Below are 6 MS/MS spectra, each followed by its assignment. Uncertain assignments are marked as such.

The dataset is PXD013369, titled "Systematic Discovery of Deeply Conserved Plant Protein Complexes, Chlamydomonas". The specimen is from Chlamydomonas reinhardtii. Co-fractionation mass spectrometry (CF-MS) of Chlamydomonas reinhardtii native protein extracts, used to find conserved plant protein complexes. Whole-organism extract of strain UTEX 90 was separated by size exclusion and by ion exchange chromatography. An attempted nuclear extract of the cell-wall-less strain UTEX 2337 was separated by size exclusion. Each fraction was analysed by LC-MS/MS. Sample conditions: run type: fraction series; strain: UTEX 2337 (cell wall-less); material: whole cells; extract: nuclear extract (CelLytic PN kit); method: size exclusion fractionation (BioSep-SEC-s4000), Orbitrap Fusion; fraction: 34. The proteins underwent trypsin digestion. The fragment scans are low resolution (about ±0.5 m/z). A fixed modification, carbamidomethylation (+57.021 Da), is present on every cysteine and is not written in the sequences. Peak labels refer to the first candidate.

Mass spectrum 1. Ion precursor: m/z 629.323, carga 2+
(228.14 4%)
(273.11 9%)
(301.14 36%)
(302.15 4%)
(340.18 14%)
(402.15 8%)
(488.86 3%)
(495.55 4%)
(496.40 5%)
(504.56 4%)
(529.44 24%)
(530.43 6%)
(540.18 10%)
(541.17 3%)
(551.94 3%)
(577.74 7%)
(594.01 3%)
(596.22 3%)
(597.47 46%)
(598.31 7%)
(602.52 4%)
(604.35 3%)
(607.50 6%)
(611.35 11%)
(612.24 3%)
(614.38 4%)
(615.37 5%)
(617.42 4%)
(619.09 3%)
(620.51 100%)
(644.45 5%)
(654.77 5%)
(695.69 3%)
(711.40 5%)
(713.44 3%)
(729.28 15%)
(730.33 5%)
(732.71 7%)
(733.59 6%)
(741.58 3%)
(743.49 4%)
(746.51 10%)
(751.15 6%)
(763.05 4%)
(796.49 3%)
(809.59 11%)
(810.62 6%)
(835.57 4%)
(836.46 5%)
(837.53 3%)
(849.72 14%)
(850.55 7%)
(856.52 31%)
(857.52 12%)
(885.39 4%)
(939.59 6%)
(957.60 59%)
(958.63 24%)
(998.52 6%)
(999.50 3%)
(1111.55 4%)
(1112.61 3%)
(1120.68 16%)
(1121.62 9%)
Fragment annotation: 529.44 -> y5, 644.45 -> y6, 856.52 -> y8, 957.60 -> y9, 1120.68 -> y10, 301.14 -> b2, 402.15 -> b3, 614.38 -> b5, 729.28 -> b6, 885.39 -> b8, 998.52 -> b9, 1111.55 -> b10, 939.59 -> y9-H2O, 596.22 -> b5-H2O, 711.40 -> b6-H2O, 273.11 -> a2, 620.51 -> p-H2O 2+, 530.43 -> y5 M+1, 730.33 -> b6 M+1, 857.52 -> y8 M+1, 958.63 -> y9 M+1, 999.50 -> b9 M+1, 1112.61 -> b10 M+1, 1121.62 -> y10 M+1
Match: HYTPDDVGLLK - 0.99

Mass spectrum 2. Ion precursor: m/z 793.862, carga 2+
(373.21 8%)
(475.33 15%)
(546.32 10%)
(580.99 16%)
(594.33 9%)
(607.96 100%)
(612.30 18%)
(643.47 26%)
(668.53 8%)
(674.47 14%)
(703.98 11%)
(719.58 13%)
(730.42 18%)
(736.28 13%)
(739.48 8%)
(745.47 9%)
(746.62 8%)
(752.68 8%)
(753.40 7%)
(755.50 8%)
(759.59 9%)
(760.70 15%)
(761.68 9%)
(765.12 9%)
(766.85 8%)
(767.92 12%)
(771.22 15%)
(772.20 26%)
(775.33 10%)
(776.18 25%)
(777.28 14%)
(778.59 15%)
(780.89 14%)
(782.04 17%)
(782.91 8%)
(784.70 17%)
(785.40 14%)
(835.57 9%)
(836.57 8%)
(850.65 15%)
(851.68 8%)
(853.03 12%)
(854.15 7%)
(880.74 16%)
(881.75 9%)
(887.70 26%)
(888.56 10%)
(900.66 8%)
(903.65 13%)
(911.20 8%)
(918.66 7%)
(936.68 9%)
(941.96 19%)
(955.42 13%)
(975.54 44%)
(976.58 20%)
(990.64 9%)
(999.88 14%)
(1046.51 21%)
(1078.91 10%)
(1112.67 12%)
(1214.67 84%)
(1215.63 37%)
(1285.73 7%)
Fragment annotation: 475.33 -> y5, 546.32 -> y6, 674.47 -> y8, 918.66 -> y10, 975.54 -> y11, 1046.51 -> y12, 1214.67 -> y14, 607.96 -> y14 2+, 1285.73 -> y15, 643.47 -> y15 2+, 373.21 -> b4, 612.30 -> b7, 1112.67 -> b13, 900.66 -> y10-H2O, 594.33 -> b7-H2O, 976.58 -> y11 M+1, 1215.63 -> y14 M+1
Match: ATEAPAAGEDGAAGPSSK - 0.90

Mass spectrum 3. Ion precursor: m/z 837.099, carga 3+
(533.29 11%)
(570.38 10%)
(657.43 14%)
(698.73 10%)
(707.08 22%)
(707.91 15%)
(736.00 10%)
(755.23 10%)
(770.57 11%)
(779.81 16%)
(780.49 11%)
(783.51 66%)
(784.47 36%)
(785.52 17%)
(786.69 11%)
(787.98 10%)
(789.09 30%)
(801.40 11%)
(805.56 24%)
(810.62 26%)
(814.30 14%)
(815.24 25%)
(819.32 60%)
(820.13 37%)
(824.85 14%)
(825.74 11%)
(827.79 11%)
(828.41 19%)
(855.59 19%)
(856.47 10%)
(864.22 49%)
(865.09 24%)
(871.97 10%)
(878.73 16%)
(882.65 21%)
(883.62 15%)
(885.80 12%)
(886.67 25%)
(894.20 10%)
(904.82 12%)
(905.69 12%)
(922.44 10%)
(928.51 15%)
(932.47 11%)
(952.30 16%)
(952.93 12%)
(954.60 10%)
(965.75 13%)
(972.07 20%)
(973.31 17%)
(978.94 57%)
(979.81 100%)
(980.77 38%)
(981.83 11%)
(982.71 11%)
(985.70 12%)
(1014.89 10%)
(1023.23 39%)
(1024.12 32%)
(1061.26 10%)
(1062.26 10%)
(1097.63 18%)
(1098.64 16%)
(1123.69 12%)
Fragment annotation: 783.51 -> y7, 882.65 -> y8, 864.22 -> b20 2+, 1014.89 -> b23 2+, 707.08 -> b16 2+ or y14 2+, 1097.63 -> y11 or b13, 784.47 -> y7 M+1, 883.62 -> y8 M+1
Match: RVADAAADGGAAAPFAGSAVPFGPPLR - 0.90

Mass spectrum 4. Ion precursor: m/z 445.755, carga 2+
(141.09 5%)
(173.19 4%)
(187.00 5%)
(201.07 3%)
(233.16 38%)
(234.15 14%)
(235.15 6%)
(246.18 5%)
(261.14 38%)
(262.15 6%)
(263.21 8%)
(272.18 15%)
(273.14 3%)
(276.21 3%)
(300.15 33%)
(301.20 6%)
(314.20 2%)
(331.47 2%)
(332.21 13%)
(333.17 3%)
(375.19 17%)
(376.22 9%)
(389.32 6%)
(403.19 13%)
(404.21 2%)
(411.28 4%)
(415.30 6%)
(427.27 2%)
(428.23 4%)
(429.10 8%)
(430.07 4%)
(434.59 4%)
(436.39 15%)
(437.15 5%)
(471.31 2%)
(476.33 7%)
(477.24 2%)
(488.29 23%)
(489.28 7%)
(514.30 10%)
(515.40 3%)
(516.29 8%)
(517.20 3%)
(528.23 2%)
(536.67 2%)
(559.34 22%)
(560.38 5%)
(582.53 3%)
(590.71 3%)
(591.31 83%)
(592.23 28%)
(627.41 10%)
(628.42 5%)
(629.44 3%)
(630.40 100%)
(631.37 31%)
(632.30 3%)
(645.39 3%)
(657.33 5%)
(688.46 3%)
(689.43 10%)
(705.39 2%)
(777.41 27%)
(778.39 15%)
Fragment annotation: 246.18 -> y2, 375.19 -> y3, 488.29 -> y4, 559.34 -> y5, 630.40 -> y6, 777.41 -> y7, 261.14 -> b2, 332.21 -> b3, 403.19 -> b4, 516.29 -> b5, 645.39 -> b6, 471.31 -> y4-NH3, 314.20 -> b3-H2O, 627.41 -> b6-H2O, 233.16 -> a2, 404.21 -> b4 M+1, 489.28 -> y4 M+1, 517.20 -> b5 M+1, 560.38 -> y5 M+1, 628.42 -> b6-H2O M+1, 631.37 -> y6 M+1, 778.39 -> y7 M+1
Match: LFAALEAR - 0.99

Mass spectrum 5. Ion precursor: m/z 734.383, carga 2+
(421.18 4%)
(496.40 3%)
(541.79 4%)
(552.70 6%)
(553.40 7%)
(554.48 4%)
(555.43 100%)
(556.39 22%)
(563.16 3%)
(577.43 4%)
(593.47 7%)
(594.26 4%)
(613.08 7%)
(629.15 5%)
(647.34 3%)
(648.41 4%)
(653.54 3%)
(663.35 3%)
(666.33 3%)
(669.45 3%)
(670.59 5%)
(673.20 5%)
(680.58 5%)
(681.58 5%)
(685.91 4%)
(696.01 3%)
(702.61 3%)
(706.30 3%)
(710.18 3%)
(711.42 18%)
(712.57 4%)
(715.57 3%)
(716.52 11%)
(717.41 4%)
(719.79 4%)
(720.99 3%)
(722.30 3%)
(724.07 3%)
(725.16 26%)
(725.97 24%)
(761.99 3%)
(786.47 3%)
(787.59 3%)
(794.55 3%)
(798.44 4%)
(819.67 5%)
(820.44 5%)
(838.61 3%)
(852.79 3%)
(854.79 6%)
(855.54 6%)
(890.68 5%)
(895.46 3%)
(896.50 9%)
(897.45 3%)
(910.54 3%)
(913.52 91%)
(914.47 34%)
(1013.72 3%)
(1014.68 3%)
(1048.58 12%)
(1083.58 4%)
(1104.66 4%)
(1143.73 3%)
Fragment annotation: 555.43 -> y5, 670.59 -> y6, 669.45 -> b9, 798.44 -> b10, 913.52 -> b11, 910.54 -> y9-NH3, 895.46 -> b11-H2O, 896.50 -> b11-NH3, 725.16 -> p-H2O 2+, 556.39 -> y5 M+1, 897.45 -> b11-NH3 M+1, 914.47 -> b11 M+1
Match: RGGAAGAGAEDPLLGR - 0.90

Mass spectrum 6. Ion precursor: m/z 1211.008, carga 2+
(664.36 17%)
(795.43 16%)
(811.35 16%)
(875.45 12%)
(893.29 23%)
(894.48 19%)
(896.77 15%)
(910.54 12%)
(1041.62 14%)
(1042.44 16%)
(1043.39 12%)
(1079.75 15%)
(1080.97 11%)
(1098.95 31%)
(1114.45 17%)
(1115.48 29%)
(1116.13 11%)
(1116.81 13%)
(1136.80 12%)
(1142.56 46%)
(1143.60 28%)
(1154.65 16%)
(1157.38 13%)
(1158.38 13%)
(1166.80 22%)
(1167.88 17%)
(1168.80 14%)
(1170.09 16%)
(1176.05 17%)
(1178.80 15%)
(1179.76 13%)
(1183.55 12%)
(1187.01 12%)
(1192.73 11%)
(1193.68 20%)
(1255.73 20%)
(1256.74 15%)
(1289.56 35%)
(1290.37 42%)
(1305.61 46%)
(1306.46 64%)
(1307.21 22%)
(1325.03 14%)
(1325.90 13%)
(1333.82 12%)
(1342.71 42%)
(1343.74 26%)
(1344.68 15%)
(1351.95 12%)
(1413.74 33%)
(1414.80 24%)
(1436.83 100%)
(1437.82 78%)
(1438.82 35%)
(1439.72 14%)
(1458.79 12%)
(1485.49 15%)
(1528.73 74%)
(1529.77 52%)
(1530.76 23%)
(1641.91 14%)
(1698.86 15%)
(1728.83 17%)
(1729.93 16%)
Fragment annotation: 664.36 -> y6, 795.43 -> y7, 894.48 -> y8, 1041.62 -> y9, 1142.56 -> y10, 1255.73 -> y11, 1342.71 -> y12, 1413.74 -> y13, 1528.73 -> y14, 1641.91 -> y15, 1728.83 -> y16, 875.45 -> b8-H2O, 1143.60 -> y10 M+1, 1256.74 -> y11 M+1, 1343.74 -> y12 M+1, 1414.80 -> y13 M+1, 1529.77 -> y14 M+1, 1729.93 -> y16 M+1
Match: CTDQSTSIDASLTM(ox)VMGDDMVK - 0.60; CTDQSTSIDASLTMVM(ox)GDDMVK - 0.35